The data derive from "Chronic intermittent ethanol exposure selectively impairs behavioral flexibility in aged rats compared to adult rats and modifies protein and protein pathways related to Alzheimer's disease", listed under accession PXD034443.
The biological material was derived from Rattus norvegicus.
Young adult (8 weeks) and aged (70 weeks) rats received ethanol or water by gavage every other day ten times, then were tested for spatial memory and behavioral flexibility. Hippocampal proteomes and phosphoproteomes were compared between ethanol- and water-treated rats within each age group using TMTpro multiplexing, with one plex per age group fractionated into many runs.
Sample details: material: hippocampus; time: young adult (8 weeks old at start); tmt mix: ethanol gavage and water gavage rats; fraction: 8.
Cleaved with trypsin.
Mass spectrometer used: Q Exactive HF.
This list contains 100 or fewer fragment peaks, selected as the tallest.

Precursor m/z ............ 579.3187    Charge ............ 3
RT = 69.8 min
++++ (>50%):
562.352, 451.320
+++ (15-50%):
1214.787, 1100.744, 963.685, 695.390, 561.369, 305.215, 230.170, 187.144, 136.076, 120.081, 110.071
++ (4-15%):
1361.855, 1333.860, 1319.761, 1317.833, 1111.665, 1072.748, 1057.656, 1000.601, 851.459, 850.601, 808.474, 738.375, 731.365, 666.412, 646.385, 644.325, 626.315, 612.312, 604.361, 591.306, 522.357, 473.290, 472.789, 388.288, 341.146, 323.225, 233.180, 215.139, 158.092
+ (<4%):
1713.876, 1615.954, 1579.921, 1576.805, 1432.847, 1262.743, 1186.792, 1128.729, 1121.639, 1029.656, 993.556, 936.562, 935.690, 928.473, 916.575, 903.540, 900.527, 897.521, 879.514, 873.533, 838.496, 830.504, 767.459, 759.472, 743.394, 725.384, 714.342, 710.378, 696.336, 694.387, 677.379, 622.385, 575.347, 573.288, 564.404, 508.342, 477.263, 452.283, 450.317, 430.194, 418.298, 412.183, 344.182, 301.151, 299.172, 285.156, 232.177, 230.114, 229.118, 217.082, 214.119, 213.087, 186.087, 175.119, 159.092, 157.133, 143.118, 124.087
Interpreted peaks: y1 = 451.320, y3 = 695.390, y4 = 808.474, y5 = 879.514, y6 = 993.556, b2 = 215.139, b3 = 344.182, b5 = 573.288, b6 = 644.325, b7 = 743.394, b9 = 928.473, y2-H2O = 562.352, y3-H2O = 677.379, b6-H2O = 626.315, b7-H2O = 725.384, a2 = 187.144, int. AVN = 285.156, int. QAV = 299.172, int. TQA = 301.151, int. ETQA = 430.194, cleaved tag = 305.215
Shortlist: {"TIETQAVNALDEK(tmtpro)": "confident, 99%"}
Modifications: a TMTpro tag on K13
Precursor error: +1.1 ppm
Matched intensity: 37%
Protein match: Leucine zipper transcription factor-like protein 1 (Lztfl1, Q562C6)
Protein positions: 170-182
Neutral mass: 1734.934 Da
Residues the ladder does not order: T1-I2, T4-Q5, D11-E12